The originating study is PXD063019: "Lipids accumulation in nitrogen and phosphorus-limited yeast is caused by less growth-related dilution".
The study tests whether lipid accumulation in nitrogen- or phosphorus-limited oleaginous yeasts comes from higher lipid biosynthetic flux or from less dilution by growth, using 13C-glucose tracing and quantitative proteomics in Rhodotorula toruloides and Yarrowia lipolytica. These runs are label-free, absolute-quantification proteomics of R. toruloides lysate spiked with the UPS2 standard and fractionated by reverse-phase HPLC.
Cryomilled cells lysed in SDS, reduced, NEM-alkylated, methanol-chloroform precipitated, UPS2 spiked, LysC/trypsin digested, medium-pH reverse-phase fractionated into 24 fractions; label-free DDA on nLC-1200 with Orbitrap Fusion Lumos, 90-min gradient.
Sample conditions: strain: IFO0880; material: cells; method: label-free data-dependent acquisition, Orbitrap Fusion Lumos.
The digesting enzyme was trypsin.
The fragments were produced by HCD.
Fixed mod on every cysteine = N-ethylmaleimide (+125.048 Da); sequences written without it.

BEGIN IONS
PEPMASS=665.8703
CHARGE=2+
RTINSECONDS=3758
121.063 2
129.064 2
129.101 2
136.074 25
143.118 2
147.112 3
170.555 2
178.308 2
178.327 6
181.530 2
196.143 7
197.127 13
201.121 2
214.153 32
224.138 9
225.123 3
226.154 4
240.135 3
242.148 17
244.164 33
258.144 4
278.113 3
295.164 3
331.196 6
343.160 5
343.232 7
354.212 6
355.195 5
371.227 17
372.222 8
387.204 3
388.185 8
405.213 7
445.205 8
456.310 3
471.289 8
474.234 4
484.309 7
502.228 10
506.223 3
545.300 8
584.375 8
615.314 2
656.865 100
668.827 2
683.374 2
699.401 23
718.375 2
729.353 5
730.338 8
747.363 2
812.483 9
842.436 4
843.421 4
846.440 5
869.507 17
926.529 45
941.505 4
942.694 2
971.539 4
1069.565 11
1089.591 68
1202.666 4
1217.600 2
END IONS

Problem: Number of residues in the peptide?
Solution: 12 residues long.

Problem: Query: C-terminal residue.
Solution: Lysine [K].

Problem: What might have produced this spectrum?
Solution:
#1 QLYGGLDIVQPK | 99%

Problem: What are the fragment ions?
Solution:
656.865  p-18(2+)
1089.591  y10
926.529  y9
244.164  y2
214.153  a2
136.074  imm. Y
699.401  y6
869.507  y8
242.148  b2
1069.565  b10-18
502.228  b5-17
224.138  b2-18
812.483  y7
471.289  y4
445.205  b4-17
545.300  y10(2+)
730.338  b7-17
584.375  y5
372.222  y3
388.185  b3-17
405.213  b3
354.212  y3-18
729.353  b7-18
355.195  y3-17
343.160  int(GGLD)
226.154  y2-18
843.421  b8-17
842.436  b8-18
941.505  b9-18
1202.666  y11
147.112  y1
387.204  b3-18
278.113  int(YGG)
225.123  b2-17
615.314  b6-17
747.363  b7
129.101  y1-18